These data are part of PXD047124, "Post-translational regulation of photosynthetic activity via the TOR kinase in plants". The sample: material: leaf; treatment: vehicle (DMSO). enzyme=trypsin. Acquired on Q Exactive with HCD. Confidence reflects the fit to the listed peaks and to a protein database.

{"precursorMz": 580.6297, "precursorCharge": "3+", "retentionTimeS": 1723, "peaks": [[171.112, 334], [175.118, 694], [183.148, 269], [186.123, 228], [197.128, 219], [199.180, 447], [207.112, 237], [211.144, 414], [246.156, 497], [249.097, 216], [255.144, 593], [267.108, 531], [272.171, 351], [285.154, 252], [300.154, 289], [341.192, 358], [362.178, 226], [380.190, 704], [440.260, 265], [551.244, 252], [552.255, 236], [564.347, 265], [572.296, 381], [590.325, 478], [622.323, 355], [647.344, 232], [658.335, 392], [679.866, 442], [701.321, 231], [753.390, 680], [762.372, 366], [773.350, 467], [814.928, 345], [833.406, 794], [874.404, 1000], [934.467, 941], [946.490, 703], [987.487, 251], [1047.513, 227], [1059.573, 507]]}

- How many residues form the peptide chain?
  The peptide is 15 residues long.

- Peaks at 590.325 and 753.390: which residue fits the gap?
  The gap amounts to 163.065; the matching residue is tyrosine (Y) at residue mass 163.063.

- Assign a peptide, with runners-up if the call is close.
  {"EHLPIYITDSMVGHK": "99%"}

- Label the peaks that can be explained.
  341.19: y3; 440.26: y4; 658.34: y6; 773.35: y7; 874.40: y8; 987.49: y9; 267.11: b2; 380.19: b3; 590.33: b5; 753.39: b6; 249.10: b2-H2O; 362.18: b3-H2O
Another precursor seems to contribute: IGNVADIIIADQSERK, 3+, precursor 581.32. Ions: 171.11: b2; 285.15: b3; 647.34: y5; 762.37: y6; 833.41: y7; 946.49: y8; 1059.57: y9